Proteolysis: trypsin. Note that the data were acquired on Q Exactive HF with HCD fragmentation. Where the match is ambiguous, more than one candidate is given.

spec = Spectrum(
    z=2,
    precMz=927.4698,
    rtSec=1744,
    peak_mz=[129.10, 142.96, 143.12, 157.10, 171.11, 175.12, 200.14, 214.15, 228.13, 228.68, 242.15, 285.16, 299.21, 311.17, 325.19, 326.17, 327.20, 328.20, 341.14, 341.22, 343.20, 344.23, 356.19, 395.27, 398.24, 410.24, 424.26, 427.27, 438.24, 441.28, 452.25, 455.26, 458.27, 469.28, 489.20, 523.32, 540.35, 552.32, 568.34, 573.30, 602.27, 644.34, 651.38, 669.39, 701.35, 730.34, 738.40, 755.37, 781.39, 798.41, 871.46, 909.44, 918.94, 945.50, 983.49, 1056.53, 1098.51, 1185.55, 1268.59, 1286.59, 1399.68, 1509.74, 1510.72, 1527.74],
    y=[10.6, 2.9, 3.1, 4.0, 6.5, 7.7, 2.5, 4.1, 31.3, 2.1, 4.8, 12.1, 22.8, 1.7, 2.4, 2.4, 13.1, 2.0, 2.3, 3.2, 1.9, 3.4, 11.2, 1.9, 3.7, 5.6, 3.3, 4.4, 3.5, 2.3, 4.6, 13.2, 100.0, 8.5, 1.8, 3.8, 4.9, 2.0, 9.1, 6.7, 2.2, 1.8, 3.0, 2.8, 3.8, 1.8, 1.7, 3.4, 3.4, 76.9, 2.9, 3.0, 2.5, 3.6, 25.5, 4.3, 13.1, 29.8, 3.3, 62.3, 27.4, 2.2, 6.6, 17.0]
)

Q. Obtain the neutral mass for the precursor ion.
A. The calculation (m/z − 1.00728) × 2 returns 1852.925 Da.

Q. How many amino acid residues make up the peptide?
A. 19 residues.

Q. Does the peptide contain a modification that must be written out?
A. No.

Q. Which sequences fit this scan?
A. VAGVQITSDGQPGADPSVR
Reliability: confident, 99%

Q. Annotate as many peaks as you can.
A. 175.12 -> y1; 458.27 -> y4; 573.30 -> y5; 644.34 -> y6; 701.35 -> y7; 798.41 -> y8; 983.49 -> y10; 1098.51 -> y11; 1185.55 -> y12; 1286.59 -> y13; 1399.68 -> y14; 1527.74 -> y15; 171.11 -> b2; 228.13 -> b3; 327.20 -> b4; 455.26 -> b5; 568.34 -> b6; 669.39 -> b7; 871.46 -> b9; 1056.53 -> b11; 781.39 -> y8-NH3; 909.44 -> y9-NH3; 1268.59 -> y13-H2O; 1509.74 -> y15-H2O; 1510.72 -> y15-NH3; 755.37 -> y15-H2O++; 438.24 -> b5-NH3; 651.38 -> b7-H2O; 143.12 -> a2; 200.14 -> a3; 299.21 -> a4; 427.27 -> a5; 540.35 -> a6; 129.10 -> int(GV-CO); 157.10 -> int(GV); 214.15 -> int(QI-CO); 242.15 -> int(QI); 285.16 -> int(GVQ); 325.19 -> int(QIT-H2O); 341.14 -> int(PGAD); 341.22 -> int(VQI); 343.20 -> int(QIT); 356.19 -> int(AGVQ); 398.24 -> int(GVQI)

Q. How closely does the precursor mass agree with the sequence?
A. The calculated m/z equals 927.4712; accordingly, the error equals -1.5 ppm.

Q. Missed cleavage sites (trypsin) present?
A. None present.